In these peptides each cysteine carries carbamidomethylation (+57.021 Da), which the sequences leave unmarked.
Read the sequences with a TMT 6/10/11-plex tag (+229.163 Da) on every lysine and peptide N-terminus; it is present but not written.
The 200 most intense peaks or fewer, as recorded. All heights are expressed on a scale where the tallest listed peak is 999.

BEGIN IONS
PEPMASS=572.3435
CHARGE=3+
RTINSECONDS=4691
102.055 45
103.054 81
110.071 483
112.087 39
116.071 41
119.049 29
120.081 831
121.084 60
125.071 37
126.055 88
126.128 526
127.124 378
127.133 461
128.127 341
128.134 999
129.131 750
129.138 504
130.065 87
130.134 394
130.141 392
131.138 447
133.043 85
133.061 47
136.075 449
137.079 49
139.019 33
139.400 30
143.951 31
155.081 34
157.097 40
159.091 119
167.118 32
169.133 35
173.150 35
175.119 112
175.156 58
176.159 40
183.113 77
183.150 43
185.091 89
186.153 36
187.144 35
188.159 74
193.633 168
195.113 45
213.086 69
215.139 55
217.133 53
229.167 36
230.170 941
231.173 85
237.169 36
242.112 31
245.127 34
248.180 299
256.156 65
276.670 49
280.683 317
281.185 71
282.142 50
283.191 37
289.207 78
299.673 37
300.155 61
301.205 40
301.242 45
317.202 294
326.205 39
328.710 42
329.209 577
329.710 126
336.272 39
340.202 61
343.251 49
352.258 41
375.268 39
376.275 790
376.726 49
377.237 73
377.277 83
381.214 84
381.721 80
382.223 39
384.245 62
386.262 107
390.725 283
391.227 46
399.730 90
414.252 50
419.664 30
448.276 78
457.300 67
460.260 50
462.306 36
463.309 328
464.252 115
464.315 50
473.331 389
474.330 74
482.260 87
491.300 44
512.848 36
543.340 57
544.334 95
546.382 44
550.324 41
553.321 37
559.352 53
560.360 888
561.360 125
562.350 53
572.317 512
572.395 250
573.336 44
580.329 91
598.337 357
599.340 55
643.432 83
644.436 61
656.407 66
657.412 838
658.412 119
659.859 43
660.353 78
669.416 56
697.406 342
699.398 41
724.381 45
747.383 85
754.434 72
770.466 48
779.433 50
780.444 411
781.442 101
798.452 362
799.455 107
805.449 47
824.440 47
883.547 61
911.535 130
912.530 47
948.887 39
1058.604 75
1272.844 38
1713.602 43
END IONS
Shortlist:
  SPPSVTLFPPSK, very high
PTMs: only the fixed ones
Intensity explained: 67%
Bond coverage: 10 of 11
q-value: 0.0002
Observed mass: 1714.009 Da
Interpreted peaks: 376.275 -> y1+, 463.309 -> y2+, 560.360 -> y3+, 280.683 -> y3++, 657.412 -> y4+, 329.209 -> y4++, 317.202 -> b1+, 414.252 -> b2+, 598.337 -> b4+, 697.406 -> b5+, 798.452 -> b6+, 911.535 -> b7+, 1058.604 -> b8+, 580.329 -> b4-H2O+, 780.444 -> b6-H2O+, 289.207 -> a1+, 386.262 -> a2+, 669.416 -> a5+, 883.547 -> a7+, 157.097 -> int PS-CO, 167.118 -> int PP-CO, 185.091 -> int PS, 187.144 -> int TL-CO, 195.113 -> int PP, 215.139 -> int TL, 217.133 -> int FP-CO, 245.127 -> int FP, 282.142 -> int PPS, 381.214 -> int PPSV, 482.260 -> int PPSVT, 120.081 -> immonium F, 230.170 -> cleaved tag, 126.128 -> tag reporter, 127.124 -> tag reporter, 127.133 -> tag reporter, 128.127 -> tag reporter, 128.134 -> tag reporter, 129.131 -> tag reporter, 129.138 -> tag reporter, 130.134 -> tag reporter, 130.141 -> tag reporter, 131.138 -> tag reporter, 121.084 -> immonium F M+1, 231.173 -> cleaved tag M+1, 281.185 -> y3++ M+1, 329.710 -> y4++ M+1, 377.277 -> y1+ M+1, 464.315 -> y2+ M+1, 561.360 -> y3+ M+1, 599.340 -> b4+ M+1, 658.412 -> y4+ M+1, 781.442 -> b6-H2O+ M+1, 799.455 -> b6+ M+1, 912.530 -> b7+ M+1

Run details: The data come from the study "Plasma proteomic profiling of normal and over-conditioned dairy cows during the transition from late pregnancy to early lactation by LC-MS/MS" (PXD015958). The material is from Bos taurus. Sample details: strain: Holstein; material: blood plasma. Enzyme: trypsin. The data come from Q Exactive Plus.